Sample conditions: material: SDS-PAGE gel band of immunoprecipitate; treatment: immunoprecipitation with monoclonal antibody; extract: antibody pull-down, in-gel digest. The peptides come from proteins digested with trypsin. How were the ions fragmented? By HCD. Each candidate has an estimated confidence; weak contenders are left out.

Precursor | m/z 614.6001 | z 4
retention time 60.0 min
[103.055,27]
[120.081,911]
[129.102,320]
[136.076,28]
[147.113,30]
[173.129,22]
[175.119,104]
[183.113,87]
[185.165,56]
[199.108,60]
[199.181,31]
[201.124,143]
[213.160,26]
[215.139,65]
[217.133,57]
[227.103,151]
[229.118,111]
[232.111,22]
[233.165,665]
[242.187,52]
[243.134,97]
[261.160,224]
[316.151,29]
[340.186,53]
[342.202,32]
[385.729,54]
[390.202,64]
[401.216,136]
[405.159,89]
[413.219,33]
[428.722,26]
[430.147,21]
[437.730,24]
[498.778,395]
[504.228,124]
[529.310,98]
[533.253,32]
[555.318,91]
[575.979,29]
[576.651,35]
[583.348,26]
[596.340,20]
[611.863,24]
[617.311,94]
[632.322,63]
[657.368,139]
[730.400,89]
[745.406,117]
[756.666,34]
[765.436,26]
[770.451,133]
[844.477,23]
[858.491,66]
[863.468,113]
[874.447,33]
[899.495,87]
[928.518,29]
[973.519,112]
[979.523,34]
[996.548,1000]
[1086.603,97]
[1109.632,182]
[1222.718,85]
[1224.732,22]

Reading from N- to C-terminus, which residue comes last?
R (arginine).

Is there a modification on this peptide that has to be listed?
Yes. To be listed: carbamidomethylation on C9.

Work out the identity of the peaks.
y1 at 175.119, y3 at 401.216, y4 at 529.310, y5 at 657.368, y6 at 770.451, y6++ at 385.729, y7 at 899.495, y8 at 996.548, y8++ at 498.778, y9 at 1109.632, y9++ at 555.318, y10 at 1222.718, y10++ at 611.863, y14++ at 863.468, y14+++ at 575.979, b2 at 261.160, b3 at 390.202, y8-NH3 at 979.523, a2 at 233.165, int. VI-CO at 185.165, int. PE-CO at 199.108, int. EV-CO at 201.124, int. VI at 213.160, int. LE-CO at 215.139, int. PE at 227.103, int. EV at 229.118, int. IK at 242.187, int. LE at 243.134, int. LPE at 340.186, int. LEV at 342.202, int. PFC[Carbamidomethyl] at 405.159, int. PFC[Carbamidomethyl]V at 504.228, int. KPFC[Carbamidomethyl] at 533.253, int. PEIQK at 596.340, int. PFC[Carbamidomethyl]VI at 617.311, int. PFC[Carbamidomethyl]VIL at 730.400, F immonium at 120.081

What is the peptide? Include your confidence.
FLEVIKPFC[Carbamidomethyl]VILPEIQKPER (prob. 99%)

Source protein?
Protein transport protein Sec61 subunit alpha isoform 1 (SEC61A1, P61619, Homo sapiens), residues 5 to 24.

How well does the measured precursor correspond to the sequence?
Using the theoretical m/z of 614.6000, one obtains an error of +0.2 ppm.

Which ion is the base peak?
m/z 996.548 is assigned as y8, that is, the last 8 residues (PEIQKPER), charge 1+.